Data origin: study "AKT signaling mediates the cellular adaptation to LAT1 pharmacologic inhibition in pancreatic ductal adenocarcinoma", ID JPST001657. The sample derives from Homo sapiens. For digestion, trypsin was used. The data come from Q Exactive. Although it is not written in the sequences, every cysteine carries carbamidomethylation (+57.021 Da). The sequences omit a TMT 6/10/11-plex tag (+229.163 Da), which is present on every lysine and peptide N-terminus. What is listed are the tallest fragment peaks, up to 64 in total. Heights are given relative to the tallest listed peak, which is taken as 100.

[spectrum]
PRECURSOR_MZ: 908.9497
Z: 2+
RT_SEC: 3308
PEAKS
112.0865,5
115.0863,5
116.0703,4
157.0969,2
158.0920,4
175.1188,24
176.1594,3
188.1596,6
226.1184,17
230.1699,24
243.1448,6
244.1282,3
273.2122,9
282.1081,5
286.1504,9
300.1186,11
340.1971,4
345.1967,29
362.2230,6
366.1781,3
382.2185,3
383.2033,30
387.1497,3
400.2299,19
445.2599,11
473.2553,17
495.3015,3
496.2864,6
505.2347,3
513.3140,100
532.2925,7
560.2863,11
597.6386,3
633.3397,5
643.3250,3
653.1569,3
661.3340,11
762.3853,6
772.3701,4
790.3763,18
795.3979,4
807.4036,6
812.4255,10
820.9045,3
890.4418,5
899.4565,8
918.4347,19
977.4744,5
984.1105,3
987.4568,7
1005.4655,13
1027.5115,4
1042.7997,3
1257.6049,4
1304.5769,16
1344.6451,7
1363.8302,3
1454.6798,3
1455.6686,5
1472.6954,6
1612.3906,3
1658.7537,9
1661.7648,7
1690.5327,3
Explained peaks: y1 +R = 175.1188, y3 +PQ = 400.2299, y4 +L = 513.3140, y7 +PSD = 812.4255, y8 +S = 899.4565, y9 +Q = 1027.5115, y11 +TE = 1257.6049, y12 +S = 1344.6451, y13 +Q = 1472.6954, b1 +D = 345.1967, b2 +Q = 473.2553, b3 +S = 560.2863, b4 +T = 661.3340, b5 +E = 790.3763, b6 +Q = 918.4347, b7 +S = 1005.4655, b10 +PSD = 1304.5769, y1-NH3 = 158.0920, y2-NH3 = 286.1504, y3-H2O = 382.2185, y3-NH3 = 383.2033, y4-H2O = 495.3015, y4-NH3 = 496.2864, y7-NH3 = 795.3979, y13-H2O = 1454.6798, y13-NH3 = 1455.6686, b4-H2O = 643.3250, b5-H2O = 772.3701, b7-H2O = 987.4568, a2 = 445.2599, a3 = 532.2925, a4 = 633.3397, a5 = 762.3853, a6 = 890.4418, a7 = 977.4744, internal PQ = 226.1184, internal PSD-H2O = 282.1081, internal PSD = 300.1186, internal SPSD = 387.1497, imm R-NH3 = 112.0865, whole tag = 230.1699
Ranked matches: {"DQSTEQSPSDLPQR": "99%"}
Precursor error: +2.6 ppm; Matched intensity: 84%; Bond coverage: 10 of 13; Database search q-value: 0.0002; Protein's organism: Homo sapiens; Neutral mass: 1815.885 Da; Order not shown by the fragments: P8-D10, P12-Q13